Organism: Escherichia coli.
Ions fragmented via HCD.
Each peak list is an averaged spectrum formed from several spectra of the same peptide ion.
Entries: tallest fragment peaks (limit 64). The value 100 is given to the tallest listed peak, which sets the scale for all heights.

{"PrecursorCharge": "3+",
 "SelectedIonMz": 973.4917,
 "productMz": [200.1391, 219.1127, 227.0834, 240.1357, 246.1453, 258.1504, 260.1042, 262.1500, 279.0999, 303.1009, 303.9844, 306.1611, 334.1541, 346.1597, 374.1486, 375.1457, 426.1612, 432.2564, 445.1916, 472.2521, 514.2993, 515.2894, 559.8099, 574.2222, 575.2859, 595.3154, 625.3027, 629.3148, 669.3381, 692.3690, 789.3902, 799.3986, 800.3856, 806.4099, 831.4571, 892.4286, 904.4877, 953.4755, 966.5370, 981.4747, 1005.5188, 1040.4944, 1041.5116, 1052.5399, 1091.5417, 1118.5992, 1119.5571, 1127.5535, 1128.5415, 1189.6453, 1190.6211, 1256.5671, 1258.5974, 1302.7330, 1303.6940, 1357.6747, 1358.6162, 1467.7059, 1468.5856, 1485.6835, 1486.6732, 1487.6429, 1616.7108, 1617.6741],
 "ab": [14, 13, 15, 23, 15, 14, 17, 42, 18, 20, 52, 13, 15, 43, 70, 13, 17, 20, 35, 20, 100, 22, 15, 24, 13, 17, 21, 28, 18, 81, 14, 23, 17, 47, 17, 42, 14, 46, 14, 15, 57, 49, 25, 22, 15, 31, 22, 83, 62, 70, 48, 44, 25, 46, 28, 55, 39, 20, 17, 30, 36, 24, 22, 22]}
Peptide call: KYGVDESLILAIMQTESSFNPYAVSR (99%)
Modified residues: none
Calculated mass: 2917.4532 Da
Intensity explained: 51%
Bond coverage: 16 of 25
Order not fixed by the main ion series: K1-L8, A23-V24, S25-R26
Peak identities: 260.10: int(MQ), 262.15: y2, 432.26: y4, 445.19: int(DESL), 559.81: b10^2, 595.32: y5, 692.37: y6, 789.39: y7-NH3, 806.41: y7, 892.43: b8, 953.48: y8, 1005.52: b9, 1040.49: y9, 1041.51: y9 iso1, 1118.60: b10, 1127.55: y10, 1128.54: y10 iso1, 1189.65: b11, 1256.57: y11, 1302.73: b12, 1357.67: y12, 1467.71: y13-H2O, 1485.68: y13, 1486.67: y13 iso1, 1616.71: y14